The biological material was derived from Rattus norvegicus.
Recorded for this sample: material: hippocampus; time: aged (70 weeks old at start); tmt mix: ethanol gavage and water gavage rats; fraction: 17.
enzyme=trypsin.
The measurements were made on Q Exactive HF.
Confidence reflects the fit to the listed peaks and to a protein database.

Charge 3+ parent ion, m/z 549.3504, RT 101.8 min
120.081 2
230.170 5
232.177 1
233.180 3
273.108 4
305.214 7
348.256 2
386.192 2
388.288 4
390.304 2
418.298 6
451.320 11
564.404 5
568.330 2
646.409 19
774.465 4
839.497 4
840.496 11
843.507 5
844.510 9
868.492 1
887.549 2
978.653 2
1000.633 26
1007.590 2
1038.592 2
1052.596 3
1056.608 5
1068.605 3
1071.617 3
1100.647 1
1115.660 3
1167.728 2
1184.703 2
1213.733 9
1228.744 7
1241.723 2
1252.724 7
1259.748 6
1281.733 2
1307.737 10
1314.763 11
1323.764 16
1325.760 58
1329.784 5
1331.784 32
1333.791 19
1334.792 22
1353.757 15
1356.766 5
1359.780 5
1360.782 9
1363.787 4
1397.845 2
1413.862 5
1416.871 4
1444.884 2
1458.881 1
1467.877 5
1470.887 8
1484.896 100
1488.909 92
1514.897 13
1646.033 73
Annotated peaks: no assignments
Top candidate: no reliable match
Measured neutral mass: 1645.029 Da